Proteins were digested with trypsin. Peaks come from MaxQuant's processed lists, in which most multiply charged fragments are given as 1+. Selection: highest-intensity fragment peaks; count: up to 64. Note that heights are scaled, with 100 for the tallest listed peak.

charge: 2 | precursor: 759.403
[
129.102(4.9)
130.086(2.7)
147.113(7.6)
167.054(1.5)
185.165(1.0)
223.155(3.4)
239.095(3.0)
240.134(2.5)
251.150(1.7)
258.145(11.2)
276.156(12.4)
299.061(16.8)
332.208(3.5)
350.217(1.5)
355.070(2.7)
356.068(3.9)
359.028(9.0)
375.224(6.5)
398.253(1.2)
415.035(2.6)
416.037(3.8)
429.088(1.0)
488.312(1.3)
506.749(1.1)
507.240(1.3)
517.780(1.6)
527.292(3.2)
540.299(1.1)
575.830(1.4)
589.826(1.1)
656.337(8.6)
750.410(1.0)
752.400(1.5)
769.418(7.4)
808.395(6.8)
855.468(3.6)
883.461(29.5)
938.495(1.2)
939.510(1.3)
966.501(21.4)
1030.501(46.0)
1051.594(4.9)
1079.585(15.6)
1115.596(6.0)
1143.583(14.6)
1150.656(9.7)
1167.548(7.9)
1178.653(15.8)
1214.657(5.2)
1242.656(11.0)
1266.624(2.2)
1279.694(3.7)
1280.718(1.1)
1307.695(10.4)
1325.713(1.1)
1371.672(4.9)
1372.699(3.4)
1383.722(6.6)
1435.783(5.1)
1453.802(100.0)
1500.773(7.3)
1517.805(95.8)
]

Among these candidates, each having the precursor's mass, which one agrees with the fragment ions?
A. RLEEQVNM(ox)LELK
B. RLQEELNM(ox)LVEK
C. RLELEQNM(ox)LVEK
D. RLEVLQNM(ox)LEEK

The answer is B, RLQEELNM(ox)LVEK.

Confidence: 99%
Peak identities: y1 (147.113) | y2 (276.156) | y3 (375.224) | y4 (488.312) | b3 (398.253) | b4 (527.292) | b5 (656.337) | b6 (769.418) | b7 (883.461) | b8 (1030.501) | b9 (1143.583) | b10 (1242.656) | y1-H2O (129.102) | y1-NH3 (130.086) | y2-H2O (258.145) | b6-NH3 (752.400) | b8-CH4SO (966.501) | b8-H2O^2 (506.749) | b8-NH3^2 (507.240) | b9-CH4SO (1079.585) | b10-CH4SO (1178.653) | b11-CH4SO (1307.695) | a7 (855.468) | a9 (1115.596) | a10 (1214.657) | parent-H2O^2 (750.410) | parent (1517.805)